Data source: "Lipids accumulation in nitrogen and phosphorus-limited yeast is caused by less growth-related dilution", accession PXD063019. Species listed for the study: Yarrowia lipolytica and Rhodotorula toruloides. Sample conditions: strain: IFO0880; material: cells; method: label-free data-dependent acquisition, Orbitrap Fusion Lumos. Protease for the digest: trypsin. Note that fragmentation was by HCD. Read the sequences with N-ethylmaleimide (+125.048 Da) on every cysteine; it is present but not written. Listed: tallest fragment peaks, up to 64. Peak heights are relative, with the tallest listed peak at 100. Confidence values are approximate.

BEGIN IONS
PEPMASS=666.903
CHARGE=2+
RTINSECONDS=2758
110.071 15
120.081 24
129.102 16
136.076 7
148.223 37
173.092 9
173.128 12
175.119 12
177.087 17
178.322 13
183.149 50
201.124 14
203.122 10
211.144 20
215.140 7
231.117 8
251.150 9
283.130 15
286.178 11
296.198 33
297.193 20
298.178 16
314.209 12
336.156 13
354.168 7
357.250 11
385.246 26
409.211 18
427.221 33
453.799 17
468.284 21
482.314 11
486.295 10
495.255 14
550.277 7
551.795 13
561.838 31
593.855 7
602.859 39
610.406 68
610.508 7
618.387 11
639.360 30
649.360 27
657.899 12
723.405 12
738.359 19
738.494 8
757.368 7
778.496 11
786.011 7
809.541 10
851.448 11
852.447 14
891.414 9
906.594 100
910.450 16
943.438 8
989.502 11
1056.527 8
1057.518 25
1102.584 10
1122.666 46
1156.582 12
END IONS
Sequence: PISEPAKPPLRK
Conf.: 99%
Monoisotopic mass: 1331.7925 Da
Matched intensity: 43%
Bonds covered: 8 of 11
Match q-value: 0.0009
Taxon: Rhodotorula toruloides
Precursor neutral mass: 1331.791 Da
Specificity: one end was not made by the enzyme
Annotated peaks:
y8	906.59
y5	610.41
a2	183.15
y10	1122.67
b4	427.22
y10^2+	561.84
b2	211.14
int(PAK)	297.19
b4-H2O	409.21
y8^2+	453.80
y1-H2O	129.10
b3	298.18
b7	723.41
precursor-H2O^2+	657.90
y11^2+	618.39
y7	809.54
y6	738.49
b11^2+	593.86